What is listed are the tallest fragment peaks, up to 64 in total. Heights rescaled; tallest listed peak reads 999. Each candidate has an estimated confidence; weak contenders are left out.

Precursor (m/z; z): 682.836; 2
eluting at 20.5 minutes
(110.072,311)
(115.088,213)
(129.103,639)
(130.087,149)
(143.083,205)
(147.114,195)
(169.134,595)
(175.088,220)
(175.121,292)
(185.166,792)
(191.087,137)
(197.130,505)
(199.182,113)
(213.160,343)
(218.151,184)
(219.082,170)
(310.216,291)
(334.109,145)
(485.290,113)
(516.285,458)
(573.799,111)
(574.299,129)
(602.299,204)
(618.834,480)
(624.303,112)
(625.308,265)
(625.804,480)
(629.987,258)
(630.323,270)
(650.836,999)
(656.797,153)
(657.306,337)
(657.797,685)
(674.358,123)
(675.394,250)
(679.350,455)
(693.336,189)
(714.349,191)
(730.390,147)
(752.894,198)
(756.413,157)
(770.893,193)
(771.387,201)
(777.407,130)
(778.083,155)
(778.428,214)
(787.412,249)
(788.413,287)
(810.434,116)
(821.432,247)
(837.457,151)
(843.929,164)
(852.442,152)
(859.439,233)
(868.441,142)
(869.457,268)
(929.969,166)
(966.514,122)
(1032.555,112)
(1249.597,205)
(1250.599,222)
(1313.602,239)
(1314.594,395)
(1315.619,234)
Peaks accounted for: 175.12 y1 +R | 693.34 y5 | 821.43 y6 +K | 516.29 y8²⁺ +PL | 573.80 y9²⁺ +D | 219.08 b2 +AM(+15.99) | 334.11 b3 +D | 191.09 a2 | 650.84 prec-CH4SO²⁺ | 574.30 y9²⁺ M+1
Best candidate: AM(+15.99)DPLKELM(+15.99)ER (confidence 90%)
PTMs: oxidation on M2 and oxidation on M9; Chemical formula: C56H97N15O20S2; Theoretical neutral mass: 1363.6476 Da; Bond coverage: 5 of 10; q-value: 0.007; Protein match: Peptidase M29 aminopeptidase II (DEACI_1959, A0A8S0W925); Measured neutral mass: 1363.657 Da

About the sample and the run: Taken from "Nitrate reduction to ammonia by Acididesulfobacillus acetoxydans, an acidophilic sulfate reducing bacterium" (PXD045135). Taxon: Acididesulfobacillus acetoxydans. Recorded for this sample: strain: DSM 29876; material: cells; medium: anoxic basal medium with glycerol and yeast extract; time: mid-exponential phase; treatment: sulfate as electron acceptor (20 mM sulfate). Enzyme: trypsin. MS2 spectra: HCD, acquired on Orbitrap Exploris 480.